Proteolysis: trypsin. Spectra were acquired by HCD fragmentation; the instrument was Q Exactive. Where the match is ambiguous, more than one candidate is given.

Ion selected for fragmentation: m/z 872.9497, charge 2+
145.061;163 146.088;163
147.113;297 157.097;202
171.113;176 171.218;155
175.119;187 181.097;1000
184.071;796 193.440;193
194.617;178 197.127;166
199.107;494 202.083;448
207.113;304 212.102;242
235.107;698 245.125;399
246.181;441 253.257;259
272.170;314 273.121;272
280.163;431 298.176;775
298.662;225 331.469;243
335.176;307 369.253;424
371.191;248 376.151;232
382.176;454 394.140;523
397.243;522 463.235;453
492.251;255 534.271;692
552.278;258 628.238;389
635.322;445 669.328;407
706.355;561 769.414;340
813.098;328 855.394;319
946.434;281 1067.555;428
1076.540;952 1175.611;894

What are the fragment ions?
mz,ion
1076.540,y10
1175.611,y11
184.071,b3-H2O
298.176,internal PTV
534.271,y5
706.355,y7
397.243,internal PTVV
463.235,y4
202.083,b3
635.322,y6
245.125,a4
335.176,y3
147.113,y1
946.434,y9-NH3
273.121,b4
552.278,b7-H2O
371.191,internal LQE
145.061,b2

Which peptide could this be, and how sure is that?
GSGAPTVVLQEATAQGMK, 0.99

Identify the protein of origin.
Mitochondrial-processing peptidase subunit alpha (MMYC01_204737, A0A175W653), residues 554 to 571.

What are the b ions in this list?
b2, b3 and b4.